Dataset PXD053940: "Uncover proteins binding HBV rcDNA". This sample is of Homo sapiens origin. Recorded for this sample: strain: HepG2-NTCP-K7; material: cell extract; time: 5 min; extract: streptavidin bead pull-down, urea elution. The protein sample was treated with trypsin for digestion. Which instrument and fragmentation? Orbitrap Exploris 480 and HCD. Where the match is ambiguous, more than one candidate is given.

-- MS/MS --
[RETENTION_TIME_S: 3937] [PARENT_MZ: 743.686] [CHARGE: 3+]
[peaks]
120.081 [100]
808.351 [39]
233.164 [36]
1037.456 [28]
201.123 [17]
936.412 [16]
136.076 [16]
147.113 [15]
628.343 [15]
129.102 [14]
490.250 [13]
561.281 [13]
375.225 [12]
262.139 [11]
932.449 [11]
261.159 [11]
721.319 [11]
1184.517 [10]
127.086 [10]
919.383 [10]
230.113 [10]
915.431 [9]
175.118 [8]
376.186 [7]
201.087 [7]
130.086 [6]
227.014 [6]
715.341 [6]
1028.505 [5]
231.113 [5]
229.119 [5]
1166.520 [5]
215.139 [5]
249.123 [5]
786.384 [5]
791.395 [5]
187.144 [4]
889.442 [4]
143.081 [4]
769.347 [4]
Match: LFDANK(carb)AELFTQSC(cam)ADLDK (prob. 0.90)
Modified residues: carbamylation on K6 and carbamidomethylation on C14
Cleavages seen: 13 of 18
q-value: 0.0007
Protein match: Spectrin beta chain, non-erythrocytic 1 (SPTBN1, Q01082)
Taxon: Homo sapiens
Order not shown by the fragments: L1-F2, A4-E8
Fragment matches:
120.081: imm. F
129.102: y1-18
130.086: y1-17
147.113: y1
201.087: internal AE
201.123: internal DL-28
229.119: internal DL
230.113: internal TQ
231.113: internal FT-18
233.164: a2
249.123: internal FT
261.159: b2
262.139: y2
375.225: y3
376.186: b3
490.250: y4
561.281: y5
715.341: b6-17
721.319: y6
786.384: b7-17
808.351: y7
915.431: b8-17
919.383: y8-17
932.449: b8
936.412: y8
1028.505: b9-17
1037.456: y9
1166.520: y10-18
1184.517: y10